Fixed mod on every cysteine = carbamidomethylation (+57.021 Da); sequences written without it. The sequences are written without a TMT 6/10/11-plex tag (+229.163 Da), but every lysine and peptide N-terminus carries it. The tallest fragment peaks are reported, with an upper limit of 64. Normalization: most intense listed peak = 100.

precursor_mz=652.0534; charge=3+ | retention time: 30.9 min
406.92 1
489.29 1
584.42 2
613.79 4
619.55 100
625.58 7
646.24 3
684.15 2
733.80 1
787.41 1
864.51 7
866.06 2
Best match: RKS(ph)QEAQVLK, probability 0.99
Mods: phosphorylation on S3 | Chemical formula: C74[13C]12H152N20[15N]3O25P | Error: +0.1 ppm | Bond coverage: 1 of 9 | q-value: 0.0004 | From protein: Stathmin-2 (Stmn2, P55821) | Location: 95-104 | Observed mass: 1953.138 Da | Order taken from the database: R1-E5, A6-K10
Peak identities: 619.55 (precursor-H3PO4+++) | 646.24 (precursor-H2O+++) | 584.42 (b5++)

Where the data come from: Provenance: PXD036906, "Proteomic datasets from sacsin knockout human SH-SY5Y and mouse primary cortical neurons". Sampled organism(s): Mus musculus. Proteins were proteolysed with trypsin. Fragmentation method: CID. Fragment m/z values are accurate only to about 0.5.